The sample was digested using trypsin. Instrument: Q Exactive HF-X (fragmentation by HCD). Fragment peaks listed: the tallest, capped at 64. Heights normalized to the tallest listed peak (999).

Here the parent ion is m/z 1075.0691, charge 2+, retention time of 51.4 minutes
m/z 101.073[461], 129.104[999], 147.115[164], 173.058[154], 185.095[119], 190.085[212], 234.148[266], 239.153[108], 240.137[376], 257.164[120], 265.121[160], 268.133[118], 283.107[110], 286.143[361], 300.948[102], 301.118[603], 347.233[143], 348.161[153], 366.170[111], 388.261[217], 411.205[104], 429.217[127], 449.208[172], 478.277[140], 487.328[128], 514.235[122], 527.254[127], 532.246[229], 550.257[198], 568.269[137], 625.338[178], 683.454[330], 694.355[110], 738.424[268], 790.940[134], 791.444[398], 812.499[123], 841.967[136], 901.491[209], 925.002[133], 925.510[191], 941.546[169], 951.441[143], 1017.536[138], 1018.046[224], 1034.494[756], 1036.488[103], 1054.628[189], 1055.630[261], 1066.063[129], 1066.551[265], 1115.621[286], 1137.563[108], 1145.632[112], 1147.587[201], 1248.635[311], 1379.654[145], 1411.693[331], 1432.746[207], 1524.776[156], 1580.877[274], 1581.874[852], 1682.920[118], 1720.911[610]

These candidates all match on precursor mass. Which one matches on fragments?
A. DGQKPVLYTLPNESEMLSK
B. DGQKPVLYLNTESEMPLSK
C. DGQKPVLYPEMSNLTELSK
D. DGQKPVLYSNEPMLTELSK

Answer: A (DGQKPVLYTLPNESEMLSK). Matching b and y ions: 20 for A, 16 for B, 15 for C and 15 for D.

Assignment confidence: 0.90
Fragment annotation:
* 147.115 = y1
* 234.148 = y2
* 347.233 = y3
* 478.277 = y4
* 694.355 = y6
* 1034.494 = y9
* 1147.587 = y10
* 1248.635 = y11
* 1411.693 = y12
* 1524.776 = y13
* 1720.911 = y15
* 925.002 = y16²⁺
* 1017.536 = y18²⁺
* 173.058 = b2
* 301.118 = b3
* 429.217 = b4
* 625.338 = b6
* 738.424 = b7
* 901.491 = b8
* 1115.621 = b10
* 129.104 = y1-H2O
* 283.107 = b3-H2O
* 411.205 = b4-H2O
* 1066.063 = precursor-H2O²⁺
* 1066.551 = precursor-NH3²⁺
* 101.073 = imm(Q)
* 925.510 = y16²⁺+i
* 1018.046 = y18²⁺+i
Probably mixed in: TTTYTPSGDAVLEEPVVLQK, 2+, precursor 1074.57. Ions: y3 388.261, y4 487.328, b5 568.269, y6 683.454, y7 812.499, y8 941.546, y9 1054.628, y15 1580.877